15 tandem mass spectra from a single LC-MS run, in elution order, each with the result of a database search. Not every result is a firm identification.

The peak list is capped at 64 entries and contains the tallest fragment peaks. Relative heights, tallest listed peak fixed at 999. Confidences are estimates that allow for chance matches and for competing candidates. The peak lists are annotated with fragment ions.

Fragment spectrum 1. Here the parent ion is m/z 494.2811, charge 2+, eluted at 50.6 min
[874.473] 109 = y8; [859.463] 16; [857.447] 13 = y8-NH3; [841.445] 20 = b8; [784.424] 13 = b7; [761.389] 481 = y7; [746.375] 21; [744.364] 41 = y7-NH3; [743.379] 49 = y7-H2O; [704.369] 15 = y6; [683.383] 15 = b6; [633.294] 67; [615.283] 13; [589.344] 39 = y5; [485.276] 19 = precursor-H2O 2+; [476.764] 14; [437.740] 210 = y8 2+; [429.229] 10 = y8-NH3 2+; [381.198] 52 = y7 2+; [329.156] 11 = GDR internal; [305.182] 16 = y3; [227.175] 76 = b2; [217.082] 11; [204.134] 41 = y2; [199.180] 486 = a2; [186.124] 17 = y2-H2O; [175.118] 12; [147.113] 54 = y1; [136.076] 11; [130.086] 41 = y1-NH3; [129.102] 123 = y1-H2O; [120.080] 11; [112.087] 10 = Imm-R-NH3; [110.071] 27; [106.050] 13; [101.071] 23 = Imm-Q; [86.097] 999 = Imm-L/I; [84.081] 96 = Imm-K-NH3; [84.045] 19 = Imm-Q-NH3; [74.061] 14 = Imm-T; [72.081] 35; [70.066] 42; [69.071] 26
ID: IIGDRQTGK (very high, 99%)
Backbone bonds with an ion: 7 of 8
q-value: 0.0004
Specificity: one end was not made by the enzyme
Order not fixed by the main ion series: R5-Q6

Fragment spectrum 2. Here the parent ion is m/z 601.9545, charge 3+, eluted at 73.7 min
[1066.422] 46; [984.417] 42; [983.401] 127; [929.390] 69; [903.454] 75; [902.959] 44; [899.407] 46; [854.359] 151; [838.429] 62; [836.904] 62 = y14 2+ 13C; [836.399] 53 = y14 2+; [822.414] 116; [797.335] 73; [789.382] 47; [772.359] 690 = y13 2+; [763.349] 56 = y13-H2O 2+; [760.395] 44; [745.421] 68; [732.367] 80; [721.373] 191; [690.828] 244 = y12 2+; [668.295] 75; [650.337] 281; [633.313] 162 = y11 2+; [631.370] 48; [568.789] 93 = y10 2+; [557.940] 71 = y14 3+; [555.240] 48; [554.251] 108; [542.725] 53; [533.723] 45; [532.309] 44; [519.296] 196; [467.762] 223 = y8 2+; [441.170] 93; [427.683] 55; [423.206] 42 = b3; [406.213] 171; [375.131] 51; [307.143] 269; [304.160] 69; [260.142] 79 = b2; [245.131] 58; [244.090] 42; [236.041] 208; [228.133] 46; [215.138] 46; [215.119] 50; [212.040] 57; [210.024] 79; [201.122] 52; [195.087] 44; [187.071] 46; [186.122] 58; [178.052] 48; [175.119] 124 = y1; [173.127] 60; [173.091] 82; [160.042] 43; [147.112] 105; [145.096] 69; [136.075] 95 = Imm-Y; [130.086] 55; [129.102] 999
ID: MKYDESDNAFIRASR at M+1 (very high, 99%)
Backbone bonds with an ion: 7 of 14
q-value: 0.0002
Order not fixed by the main ion series: S6-D7, N8-S14

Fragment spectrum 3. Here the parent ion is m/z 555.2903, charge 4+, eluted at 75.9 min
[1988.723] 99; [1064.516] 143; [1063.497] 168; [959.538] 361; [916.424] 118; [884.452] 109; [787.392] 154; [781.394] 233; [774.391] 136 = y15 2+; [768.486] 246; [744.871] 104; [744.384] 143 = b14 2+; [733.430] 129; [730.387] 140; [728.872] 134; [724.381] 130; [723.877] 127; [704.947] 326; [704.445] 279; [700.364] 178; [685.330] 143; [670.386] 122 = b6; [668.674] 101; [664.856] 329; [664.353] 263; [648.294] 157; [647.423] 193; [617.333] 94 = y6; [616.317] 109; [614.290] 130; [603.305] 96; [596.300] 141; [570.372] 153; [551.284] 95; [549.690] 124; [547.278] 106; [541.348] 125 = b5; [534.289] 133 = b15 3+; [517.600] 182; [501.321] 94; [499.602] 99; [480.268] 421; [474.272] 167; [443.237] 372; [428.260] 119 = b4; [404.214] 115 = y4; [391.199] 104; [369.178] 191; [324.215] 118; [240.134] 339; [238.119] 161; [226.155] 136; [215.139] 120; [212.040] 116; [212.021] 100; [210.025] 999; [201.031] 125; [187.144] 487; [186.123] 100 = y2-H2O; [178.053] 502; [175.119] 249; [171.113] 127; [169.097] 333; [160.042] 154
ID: RATVLESEGTRESAINVAEGK at M+1 (very low, 35%) / none of these (moderate, 65%)

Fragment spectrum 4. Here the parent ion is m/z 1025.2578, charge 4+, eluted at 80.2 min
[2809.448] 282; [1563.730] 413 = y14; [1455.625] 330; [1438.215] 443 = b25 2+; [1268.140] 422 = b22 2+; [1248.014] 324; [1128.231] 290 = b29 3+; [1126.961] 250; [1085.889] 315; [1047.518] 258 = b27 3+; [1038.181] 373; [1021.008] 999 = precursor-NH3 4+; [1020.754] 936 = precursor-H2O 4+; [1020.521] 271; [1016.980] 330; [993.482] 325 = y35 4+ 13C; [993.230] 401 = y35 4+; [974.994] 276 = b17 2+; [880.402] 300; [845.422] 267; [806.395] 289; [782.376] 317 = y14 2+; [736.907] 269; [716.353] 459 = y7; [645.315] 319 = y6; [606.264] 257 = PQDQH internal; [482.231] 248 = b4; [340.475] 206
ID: KSEHLSVRPQTALEENETQ[Deamidated]KEVPQDQHLEAPADQSK (low, 40%) / KSEHLSVRPQTALEEN[Deamidated]ETQKEVPQDQHLEAPADQSK (very low, 10%) / none of these (low, 50%)

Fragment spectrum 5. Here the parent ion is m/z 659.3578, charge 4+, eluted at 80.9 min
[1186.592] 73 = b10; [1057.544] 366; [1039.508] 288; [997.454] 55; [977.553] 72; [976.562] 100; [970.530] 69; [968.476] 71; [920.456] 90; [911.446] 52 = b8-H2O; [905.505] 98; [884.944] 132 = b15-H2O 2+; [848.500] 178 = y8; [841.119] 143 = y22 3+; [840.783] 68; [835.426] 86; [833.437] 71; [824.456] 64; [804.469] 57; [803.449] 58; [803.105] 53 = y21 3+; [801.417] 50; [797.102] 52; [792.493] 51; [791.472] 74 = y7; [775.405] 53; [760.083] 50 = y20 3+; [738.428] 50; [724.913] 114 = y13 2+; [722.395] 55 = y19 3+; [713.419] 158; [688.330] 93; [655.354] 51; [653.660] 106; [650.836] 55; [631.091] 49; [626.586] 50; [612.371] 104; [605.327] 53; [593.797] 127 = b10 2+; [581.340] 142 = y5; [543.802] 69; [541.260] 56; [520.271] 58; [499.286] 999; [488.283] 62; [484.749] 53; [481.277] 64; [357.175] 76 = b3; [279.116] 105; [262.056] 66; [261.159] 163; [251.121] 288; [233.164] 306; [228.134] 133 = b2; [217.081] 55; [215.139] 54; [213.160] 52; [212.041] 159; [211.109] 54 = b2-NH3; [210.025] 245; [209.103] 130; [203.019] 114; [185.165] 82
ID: LNEIDKESQ[Deamidated]KPFEVKGPLPVHTK (moderate, 80%) / none of these (very low, 20%)

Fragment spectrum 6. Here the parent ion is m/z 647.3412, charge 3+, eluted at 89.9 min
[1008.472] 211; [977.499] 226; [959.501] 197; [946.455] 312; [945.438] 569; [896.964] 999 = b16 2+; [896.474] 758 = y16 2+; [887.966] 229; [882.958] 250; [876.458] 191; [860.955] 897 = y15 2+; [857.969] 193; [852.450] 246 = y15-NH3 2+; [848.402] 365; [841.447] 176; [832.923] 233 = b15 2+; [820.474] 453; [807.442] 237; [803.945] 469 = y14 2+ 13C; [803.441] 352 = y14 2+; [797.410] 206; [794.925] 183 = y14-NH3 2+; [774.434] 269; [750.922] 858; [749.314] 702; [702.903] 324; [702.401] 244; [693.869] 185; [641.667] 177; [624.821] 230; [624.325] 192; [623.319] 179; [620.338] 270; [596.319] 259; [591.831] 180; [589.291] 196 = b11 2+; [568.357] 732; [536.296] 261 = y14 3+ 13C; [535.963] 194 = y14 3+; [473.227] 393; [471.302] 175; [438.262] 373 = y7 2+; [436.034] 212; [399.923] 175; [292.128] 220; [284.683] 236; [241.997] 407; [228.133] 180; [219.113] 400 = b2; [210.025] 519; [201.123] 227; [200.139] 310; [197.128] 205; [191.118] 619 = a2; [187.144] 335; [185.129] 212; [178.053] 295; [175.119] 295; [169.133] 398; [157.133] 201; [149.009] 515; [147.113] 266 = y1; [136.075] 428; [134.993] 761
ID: FADGSIRTSELRLSMQK at M+1 (high, 90%)
Backbone bonds with an ion: 7 of 16
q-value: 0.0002
Order not fixed by the main ion series: G4-E10, R12-M15

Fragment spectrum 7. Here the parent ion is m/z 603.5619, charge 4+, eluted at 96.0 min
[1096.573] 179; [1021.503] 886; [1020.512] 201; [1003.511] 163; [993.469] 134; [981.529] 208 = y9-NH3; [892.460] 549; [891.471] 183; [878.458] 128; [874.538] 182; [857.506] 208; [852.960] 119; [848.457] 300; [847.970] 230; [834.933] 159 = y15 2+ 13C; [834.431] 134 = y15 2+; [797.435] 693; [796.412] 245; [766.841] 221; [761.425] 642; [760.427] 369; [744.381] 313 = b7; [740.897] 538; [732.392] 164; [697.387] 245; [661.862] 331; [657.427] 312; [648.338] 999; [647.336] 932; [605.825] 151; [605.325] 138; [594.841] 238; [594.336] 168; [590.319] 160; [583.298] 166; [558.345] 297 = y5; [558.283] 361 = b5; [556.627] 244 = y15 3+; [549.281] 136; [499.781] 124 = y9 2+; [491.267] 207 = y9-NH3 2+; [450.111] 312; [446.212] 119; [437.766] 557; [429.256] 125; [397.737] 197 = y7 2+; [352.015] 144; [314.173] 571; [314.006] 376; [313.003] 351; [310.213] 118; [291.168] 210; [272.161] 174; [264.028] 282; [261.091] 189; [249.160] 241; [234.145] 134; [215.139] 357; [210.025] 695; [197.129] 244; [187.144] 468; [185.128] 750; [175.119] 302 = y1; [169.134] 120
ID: RICNAVSPDKDVDGFHVINVGR (low, 50%) / none of these (low, 50%)

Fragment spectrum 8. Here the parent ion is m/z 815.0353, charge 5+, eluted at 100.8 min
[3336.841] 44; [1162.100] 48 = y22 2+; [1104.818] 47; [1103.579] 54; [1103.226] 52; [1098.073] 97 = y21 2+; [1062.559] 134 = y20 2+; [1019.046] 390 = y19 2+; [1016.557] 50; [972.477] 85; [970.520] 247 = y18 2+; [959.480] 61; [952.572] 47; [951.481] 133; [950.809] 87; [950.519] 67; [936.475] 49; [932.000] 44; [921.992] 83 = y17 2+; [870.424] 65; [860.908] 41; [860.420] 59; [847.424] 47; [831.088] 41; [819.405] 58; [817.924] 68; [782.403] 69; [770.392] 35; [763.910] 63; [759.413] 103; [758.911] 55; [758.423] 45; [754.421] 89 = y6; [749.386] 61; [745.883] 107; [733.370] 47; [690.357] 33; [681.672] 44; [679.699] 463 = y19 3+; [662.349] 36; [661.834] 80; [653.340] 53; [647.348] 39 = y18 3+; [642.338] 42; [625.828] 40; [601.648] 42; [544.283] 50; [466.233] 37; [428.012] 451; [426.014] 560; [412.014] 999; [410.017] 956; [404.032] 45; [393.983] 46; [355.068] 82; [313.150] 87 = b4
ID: GSPAPAVLAEEARAEGQLQASPPGAAEGHLEKPVPEPQRK at M+1 (low, 60%) / none of these (low, 40%)

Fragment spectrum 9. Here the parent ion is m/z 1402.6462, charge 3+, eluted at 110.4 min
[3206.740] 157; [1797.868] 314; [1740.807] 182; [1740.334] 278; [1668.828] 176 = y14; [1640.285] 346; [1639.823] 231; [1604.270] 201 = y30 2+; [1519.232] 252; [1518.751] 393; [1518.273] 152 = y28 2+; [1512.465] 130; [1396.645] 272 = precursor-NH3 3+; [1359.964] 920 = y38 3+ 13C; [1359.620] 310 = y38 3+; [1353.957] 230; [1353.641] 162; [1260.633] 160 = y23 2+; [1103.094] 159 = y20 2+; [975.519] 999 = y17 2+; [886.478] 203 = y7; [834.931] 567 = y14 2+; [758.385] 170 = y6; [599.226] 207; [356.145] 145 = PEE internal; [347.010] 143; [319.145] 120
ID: GAPEEQDAEAGDAEAEDAEDAALPALPVKDVEDKPEQQTR at M+1 (low, 55%) / none of these (low, 45%)

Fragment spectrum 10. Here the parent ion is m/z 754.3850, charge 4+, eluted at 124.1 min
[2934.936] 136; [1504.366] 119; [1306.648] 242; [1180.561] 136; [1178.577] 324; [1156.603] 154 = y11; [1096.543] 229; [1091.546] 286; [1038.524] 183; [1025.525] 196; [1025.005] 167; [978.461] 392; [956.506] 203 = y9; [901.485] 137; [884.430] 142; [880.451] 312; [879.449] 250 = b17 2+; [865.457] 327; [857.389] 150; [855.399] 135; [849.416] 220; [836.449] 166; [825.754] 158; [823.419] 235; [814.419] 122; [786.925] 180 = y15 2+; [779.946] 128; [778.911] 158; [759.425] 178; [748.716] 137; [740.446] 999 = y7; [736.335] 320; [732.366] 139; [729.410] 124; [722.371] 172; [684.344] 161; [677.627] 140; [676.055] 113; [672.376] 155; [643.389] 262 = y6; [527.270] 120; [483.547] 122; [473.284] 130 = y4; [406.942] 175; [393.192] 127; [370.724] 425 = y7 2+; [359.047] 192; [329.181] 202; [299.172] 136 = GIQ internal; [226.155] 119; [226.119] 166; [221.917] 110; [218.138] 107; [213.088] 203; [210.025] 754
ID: SDPDPKAPANKAFTGFIVEADTPGIQIGR at M+2 (low, 60%) / SDPDPKAPAN[Deamidated]KAFTGFIVEADTPGIQIGR at M+1 (very low, 30%)

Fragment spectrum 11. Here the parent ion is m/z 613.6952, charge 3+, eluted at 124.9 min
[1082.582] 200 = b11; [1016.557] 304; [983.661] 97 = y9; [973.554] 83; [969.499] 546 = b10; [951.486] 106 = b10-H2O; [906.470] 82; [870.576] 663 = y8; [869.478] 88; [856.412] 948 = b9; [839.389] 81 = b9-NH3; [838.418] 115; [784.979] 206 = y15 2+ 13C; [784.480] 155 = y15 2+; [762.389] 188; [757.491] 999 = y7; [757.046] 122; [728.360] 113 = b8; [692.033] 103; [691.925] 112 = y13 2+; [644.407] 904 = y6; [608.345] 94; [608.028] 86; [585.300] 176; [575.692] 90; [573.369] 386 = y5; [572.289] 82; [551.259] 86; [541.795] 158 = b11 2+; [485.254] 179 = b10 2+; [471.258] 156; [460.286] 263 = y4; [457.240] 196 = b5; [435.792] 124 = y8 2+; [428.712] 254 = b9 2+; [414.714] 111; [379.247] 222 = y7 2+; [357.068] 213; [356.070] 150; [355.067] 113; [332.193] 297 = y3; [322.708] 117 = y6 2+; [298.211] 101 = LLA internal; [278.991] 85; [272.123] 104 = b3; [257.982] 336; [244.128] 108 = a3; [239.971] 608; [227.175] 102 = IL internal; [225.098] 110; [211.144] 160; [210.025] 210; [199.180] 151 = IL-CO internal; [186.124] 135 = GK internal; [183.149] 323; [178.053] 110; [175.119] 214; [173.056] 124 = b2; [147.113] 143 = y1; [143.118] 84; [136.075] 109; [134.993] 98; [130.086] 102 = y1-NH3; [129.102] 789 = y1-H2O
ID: N[Deamidated]GVGKVGDQILLAIKGQK (very high, 99%)
Backbone bonds with an ion: 12 of 17
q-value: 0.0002
Order not fixed by the main ion series: N1-G2, G4-K5, V6-D8, G16-Q17

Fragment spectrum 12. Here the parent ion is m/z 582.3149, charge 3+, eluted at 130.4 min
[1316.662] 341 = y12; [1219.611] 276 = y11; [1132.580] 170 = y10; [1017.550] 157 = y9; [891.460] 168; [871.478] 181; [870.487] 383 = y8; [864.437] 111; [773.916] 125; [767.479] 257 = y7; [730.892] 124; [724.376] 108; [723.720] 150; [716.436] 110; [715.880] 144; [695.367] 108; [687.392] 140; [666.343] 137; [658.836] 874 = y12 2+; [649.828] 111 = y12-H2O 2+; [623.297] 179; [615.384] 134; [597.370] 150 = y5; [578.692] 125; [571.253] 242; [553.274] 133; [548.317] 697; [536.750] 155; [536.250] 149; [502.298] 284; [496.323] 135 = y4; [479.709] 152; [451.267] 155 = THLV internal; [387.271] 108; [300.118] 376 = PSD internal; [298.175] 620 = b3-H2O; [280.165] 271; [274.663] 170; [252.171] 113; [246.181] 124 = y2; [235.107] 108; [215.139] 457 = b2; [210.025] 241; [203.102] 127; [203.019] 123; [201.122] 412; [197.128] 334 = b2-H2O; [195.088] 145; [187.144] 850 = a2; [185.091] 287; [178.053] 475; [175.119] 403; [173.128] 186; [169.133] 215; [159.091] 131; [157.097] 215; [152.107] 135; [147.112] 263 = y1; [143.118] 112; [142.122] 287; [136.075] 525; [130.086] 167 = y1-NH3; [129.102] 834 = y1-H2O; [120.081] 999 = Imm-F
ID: LTTLPSDFCGLTHLVK (very high, 99%)
Backbone bonds with an ion: 11 of 15
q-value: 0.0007
Order not fixed by the main ion series: L1-T2, T3-L4, G10-L11, H13-L14

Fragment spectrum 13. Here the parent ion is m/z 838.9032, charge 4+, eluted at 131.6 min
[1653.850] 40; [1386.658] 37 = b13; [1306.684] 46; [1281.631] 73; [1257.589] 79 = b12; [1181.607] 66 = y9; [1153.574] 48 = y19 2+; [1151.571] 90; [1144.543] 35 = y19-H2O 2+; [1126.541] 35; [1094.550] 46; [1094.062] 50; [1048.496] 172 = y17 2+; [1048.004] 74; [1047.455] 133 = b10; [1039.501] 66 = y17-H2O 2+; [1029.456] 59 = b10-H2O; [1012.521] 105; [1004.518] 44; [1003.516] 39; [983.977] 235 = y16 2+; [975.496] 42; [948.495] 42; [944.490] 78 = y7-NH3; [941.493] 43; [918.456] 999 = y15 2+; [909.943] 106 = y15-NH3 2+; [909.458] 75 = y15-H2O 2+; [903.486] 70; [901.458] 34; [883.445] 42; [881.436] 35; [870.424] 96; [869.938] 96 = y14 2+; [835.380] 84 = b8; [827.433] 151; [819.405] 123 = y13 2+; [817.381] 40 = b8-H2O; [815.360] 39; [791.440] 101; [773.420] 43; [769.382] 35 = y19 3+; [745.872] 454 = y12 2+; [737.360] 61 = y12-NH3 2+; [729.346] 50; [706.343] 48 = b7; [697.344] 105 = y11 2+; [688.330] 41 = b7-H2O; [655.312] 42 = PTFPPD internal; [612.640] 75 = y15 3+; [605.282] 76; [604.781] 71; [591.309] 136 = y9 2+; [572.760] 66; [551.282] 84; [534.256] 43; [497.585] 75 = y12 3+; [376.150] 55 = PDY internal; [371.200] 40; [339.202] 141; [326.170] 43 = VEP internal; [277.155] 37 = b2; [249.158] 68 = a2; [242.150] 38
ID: YLGDASVEPDPLQ[Deamidated]MPTFPPDYGFPERKER (moderate, 75%) / YLGDASVEPDPLQMPTFPPDYGFPERKER at M+1 (very low, 15%)

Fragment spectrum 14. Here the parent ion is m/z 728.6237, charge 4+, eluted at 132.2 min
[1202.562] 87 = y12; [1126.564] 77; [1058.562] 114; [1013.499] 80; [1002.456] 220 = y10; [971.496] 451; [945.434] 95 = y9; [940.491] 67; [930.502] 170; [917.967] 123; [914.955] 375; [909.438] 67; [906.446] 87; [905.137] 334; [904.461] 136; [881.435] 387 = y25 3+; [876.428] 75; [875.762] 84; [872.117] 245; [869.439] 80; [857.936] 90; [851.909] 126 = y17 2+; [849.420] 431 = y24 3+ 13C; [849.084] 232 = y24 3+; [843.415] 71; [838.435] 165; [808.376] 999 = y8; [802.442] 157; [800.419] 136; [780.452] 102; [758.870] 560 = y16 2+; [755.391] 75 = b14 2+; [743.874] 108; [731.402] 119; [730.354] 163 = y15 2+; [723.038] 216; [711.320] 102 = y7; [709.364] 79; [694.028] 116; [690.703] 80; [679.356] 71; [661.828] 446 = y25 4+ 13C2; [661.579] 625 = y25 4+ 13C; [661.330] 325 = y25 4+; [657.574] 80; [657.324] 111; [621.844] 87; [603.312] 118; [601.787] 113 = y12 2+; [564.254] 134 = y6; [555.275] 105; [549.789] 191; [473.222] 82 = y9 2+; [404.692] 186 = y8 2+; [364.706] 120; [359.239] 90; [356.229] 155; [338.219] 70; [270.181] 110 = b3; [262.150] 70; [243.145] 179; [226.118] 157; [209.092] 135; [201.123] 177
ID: VGLPPLEKFNNWGGSLSLGHPFGATGCR (high, 90%)
Backbone bonds with an ion: 12 of 27
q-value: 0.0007
Order not fixed by the main ion series: V1-L3, P5-N11, S15-L16, S17-L18, G23-R28

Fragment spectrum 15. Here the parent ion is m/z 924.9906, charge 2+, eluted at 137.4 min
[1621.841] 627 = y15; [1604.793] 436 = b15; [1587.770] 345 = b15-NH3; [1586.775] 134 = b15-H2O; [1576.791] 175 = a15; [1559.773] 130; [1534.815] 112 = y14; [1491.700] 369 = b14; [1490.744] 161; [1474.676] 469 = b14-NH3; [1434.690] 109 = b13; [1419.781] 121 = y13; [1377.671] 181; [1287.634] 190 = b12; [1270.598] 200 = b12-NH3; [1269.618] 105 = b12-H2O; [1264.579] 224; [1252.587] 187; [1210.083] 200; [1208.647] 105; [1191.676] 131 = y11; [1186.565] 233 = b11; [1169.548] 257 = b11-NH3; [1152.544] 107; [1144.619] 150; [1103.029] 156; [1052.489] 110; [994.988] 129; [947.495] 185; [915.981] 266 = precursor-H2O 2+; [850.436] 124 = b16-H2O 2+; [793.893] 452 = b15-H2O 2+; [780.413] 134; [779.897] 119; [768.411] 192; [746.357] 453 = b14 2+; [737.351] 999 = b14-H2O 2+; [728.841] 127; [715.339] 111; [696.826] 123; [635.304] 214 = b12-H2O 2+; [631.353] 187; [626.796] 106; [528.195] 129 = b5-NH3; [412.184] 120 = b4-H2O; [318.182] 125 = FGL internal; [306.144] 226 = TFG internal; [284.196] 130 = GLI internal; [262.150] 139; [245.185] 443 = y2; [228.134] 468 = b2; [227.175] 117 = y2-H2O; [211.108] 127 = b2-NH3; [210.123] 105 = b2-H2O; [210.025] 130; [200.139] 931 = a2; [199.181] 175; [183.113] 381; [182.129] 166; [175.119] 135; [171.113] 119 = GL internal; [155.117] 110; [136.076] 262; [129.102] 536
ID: QVSDDLTERAATFGLIL (very high, 99%)
Backbone bonds with an ion: 9 of 16
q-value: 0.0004
Specificity: one end was not made by the enzyme
Order not fixed by the main ion series: Q1-V2, D5-L6, T7-A11

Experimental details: The study covers Homo sapiens and Mus musculus. Protein cleavage by trypsin. Acquired on Q Exactive.